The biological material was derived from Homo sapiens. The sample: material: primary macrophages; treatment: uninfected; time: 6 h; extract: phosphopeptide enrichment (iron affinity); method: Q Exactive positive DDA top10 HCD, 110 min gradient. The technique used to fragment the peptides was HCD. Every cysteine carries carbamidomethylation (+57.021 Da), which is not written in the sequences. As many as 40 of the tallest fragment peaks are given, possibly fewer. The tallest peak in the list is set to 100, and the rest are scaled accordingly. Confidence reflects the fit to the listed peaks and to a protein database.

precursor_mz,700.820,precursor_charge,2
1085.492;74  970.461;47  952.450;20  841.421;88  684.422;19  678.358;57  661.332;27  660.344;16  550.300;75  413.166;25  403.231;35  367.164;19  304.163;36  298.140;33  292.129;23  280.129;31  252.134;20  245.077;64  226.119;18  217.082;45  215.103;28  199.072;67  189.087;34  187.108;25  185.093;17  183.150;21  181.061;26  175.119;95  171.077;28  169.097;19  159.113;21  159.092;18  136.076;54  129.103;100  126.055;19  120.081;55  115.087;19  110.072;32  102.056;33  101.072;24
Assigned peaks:
101.072: Q immonium
102.056: a1+
120.081: F immonium
136.076: Y immonium
159.113: internal SV-CO
169.097: internal SV-H2O
175.119: y1+
187.108: internal SV
189.087: a2+
199.072: b2-H2O+
215.103: internal VD
217.082: b2+
245.077: internal DE
292.129: internal YQ
298.140: b3-H2O+
304.163: y2+
403.231: y3+
413.166: b4-H2O+
550.300: y4+
660.344: y5-H2O+
661.332: y5-NH3+
678.358: y5+
841.421: y6+
952.450: y7-H2O+
970.461: y7+
1085.492: y8+
ID: ESVDEYQFVER
Estimated confidence: firm
Molecular formula: C61H89N15O23
Matched intensity: 74%
Measured neutral mass: 1399.625 Da